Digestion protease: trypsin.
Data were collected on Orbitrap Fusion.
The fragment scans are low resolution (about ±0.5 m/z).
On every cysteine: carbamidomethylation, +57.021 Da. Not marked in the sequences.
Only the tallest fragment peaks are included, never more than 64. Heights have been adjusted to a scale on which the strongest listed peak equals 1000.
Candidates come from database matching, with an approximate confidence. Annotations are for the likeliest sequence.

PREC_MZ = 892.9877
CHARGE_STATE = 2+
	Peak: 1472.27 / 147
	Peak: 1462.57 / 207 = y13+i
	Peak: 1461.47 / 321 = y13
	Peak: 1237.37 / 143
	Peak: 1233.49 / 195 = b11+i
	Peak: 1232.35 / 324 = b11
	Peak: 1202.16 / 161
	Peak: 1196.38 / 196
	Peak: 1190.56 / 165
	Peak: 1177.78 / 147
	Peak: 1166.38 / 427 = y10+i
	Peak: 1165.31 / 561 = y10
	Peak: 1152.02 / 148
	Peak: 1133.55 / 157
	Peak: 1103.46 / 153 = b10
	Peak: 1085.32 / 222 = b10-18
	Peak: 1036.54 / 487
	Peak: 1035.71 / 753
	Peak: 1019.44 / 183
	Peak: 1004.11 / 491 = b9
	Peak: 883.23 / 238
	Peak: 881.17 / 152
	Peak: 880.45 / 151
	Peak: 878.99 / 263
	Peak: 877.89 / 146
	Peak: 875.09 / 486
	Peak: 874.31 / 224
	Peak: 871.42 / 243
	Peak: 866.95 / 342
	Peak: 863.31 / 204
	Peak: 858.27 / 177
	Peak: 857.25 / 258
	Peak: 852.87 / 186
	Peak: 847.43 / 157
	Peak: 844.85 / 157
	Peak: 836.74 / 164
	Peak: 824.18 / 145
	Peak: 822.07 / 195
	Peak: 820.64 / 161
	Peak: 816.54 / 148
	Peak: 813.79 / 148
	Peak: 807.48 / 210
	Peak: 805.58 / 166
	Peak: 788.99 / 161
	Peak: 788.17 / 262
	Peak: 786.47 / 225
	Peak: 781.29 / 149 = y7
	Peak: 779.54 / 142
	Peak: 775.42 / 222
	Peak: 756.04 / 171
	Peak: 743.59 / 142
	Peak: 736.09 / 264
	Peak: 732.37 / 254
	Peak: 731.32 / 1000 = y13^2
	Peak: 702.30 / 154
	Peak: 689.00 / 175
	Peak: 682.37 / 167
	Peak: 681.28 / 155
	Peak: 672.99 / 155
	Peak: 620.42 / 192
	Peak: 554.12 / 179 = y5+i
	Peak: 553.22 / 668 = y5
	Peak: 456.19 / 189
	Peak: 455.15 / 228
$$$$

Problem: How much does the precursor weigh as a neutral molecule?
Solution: (m/z − 1.00728) × 2 = 1783.961 Da.

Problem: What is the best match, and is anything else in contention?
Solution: LPLPQAPTWVEPPSPR (firm)

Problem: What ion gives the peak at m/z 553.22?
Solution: mz=553.22; ion=y5; description=the last 5 residues (PPSPR), charge 1+

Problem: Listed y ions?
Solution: y5, y7, y10 and y13.

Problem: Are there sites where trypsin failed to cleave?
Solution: Missed cleavages: none.

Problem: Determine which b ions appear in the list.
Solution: b9, b10 and b11.